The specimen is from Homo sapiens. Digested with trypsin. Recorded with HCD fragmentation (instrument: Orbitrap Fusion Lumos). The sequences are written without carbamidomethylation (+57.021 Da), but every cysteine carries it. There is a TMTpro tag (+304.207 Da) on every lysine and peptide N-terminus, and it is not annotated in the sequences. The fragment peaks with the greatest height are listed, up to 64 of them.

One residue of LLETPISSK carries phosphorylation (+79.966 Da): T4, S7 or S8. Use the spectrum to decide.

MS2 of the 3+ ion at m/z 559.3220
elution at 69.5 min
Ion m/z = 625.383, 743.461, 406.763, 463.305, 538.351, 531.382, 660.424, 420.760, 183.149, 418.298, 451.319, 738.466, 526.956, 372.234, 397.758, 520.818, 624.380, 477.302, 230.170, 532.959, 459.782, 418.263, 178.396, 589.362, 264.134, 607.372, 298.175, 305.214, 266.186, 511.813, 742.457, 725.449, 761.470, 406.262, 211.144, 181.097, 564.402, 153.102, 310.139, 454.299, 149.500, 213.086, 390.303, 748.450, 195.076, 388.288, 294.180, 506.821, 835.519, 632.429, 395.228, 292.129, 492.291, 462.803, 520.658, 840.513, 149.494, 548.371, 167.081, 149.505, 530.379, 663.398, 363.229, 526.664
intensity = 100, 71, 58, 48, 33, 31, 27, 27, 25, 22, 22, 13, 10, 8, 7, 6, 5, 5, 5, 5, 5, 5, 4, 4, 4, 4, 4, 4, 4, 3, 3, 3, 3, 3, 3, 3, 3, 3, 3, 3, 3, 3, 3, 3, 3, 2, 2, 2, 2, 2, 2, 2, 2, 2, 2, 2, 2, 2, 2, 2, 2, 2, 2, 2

T4 is the modified position, so the peptide reads LLET(+79.97)PISSK. The evidence from y5^2+ at 418.263, y3 at 625.383 and y4 at 738.466 fits T4 and not S7. The assignment to T4 agrees with y2 at 538.351, y3 at 625.383 and y4 at 738.466, while the assignment to S8 does not.

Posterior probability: 0.99
Assignments:
183.149: PI-CO internal
211.144: PI internal
298.175: PIS internal
305.214: whole tag
390.303: a1
418.263: y5^2+
418.298: b1
451.319: y1
459.782: y6-H3PO4^2+
526.664: p-H3PO4^3+
531.382: b2
538.351: y2
607.372: y3-H2O
625.383: y3
632.429: a3
660.424: b3
738.466: y4
743.461: b4-H3PO4
835.519: y5
840.513: b5-H3PO4